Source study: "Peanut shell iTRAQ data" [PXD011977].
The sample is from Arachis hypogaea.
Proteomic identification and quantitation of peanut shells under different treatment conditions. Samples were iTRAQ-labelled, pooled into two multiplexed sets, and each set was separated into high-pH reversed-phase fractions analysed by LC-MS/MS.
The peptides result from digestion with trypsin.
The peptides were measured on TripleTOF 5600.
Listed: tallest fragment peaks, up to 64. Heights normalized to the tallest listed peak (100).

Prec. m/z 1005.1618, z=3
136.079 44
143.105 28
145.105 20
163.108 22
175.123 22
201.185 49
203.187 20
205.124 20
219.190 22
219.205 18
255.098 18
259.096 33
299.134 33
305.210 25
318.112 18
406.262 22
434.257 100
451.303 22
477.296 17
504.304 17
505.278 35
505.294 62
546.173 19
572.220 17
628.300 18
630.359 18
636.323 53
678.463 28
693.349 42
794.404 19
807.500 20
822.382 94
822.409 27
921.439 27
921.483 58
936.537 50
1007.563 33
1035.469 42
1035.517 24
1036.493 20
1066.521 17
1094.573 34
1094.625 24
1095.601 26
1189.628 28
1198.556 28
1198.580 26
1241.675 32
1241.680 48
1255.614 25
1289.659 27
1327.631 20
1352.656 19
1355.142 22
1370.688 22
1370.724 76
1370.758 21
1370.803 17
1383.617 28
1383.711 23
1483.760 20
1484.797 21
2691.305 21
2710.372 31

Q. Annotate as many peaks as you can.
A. 434.26 b1 | 1370.72 y9 | 505.29 b2 | 921.48 b6 | 636.32 b3 | 936.54 y5 | 1241.68 y8 | 136.08 imm Y | 693.35 b4 | 259.10 EE internal | 1007.56 y6 | 678.46 y3 | 822.41 b5 | 1198.58 b8 | 1255.61 b9 | 1035.52 b7 | 1094.63 y7 | 406.26 a1 | 807.50 y4 | 794.40 a5 | 318.11 MGE internal | 477.30 a2

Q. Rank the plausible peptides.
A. (+304.21)-EAMGEVNYGAGFIEFSAEEAK(+304.21)R (confidence 99%)

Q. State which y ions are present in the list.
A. y3, y4, y5, y6, y7, y8 and y9.